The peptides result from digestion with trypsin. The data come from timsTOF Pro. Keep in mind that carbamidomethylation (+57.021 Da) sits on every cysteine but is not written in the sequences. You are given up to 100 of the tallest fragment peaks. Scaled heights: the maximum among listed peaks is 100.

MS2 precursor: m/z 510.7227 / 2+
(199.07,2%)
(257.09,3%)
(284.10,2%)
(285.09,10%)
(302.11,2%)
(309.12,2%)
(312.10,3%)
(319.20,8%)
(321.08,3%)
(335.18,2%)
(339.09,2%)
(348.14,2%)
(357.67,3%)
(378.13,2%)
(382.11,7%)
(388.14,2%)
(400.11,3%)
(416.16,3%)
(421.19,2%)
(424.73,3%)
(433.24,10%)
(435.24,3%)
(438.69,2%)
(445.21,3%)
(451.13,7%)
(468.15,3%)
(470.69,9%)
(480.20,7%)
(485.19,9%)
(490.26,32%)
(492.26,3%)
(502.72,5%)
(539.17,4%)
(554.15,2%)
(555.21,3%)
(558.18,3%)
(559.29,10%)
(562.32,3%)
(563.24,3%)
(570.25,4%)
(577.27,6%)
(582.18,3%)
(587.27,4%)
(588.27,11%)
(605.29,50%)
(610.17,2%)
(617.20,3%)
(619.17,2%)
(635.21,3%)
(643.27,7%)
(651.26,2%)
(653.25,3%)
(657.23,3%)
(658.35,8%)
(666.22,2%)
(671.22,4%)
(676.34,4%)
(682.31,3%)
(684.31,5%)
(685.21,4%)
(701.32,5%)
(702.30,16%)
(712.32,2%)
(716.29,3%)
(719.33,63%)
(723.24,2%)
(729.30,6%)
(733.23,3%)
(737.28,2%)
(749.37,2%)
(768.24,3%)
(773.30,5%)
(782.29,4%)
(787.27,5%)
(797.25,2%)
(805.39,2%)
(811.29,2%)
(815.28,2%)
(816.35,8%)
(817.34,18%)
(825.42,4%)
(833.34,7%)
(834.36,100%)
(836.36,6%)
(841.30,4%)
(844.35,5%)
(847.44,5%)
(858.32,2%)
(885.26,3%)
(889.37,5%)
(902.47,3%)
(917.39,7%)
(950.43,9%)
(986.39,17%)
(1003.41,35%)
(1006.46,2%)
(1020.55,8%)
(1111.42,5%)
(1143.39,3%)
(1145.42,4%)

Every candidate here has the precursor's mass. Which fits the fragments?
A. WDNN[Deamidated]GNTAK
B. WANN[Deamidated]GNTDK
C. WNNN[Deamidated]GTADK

Best fit: A
b and y ions that find a matching peak: 8 for A, 1 for B and 1 for C.

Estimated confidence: 0.98
Fragment ions: 319.20 is y3, 433.24 is y4, 490.26 is y5, 605.29 is y6, 719.33 is y7, 834.36 is y8, 302.11 is b2, 416.16 is b3, 701.32 is y7-H2O, 702.30 is y7-NH3, 816.35 is y8-H2O, 817.34 is y8-NH3, 284.10 is b2-H2O, 388.14 is int(N[Deamidated]GNT)